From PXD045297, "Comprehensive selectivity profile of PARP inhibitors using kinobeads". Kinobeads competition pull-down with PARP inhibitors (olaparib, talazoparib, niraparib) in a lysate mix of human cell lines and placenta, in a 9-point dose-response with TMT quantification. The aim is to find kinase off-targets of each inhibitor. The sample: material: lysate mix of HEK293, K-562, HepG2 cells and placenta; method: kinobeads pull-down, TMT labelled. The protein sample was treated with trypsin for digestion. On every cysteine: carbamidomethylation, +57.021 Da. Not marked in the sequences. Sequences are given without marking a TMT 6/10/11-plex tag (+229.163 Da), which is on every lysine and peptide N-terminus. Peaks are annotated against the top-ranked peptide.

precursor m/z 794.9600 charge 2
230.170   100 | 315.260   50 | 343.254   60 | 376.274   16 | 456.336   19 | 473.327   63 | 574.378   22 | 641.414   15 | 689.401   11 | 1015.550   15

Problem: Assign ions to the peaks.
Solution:
376.274: y1 +K
473.327: y2 +P
574.378: y3 +T
689.401: y4 +D
343.254: b1 +I
456.336: b2 +I
641.414: b4 +GQ
1015.550: b7 +VCD
315.260: a1
230.170: cleaved tag

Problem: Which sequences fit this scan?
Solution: IIGQVCDTPK, confident, 99%

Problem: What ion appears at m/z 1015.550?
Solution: Identity of m/z 1015.550: b7 - the first 7 residues (IIGQVCD), charge 1+.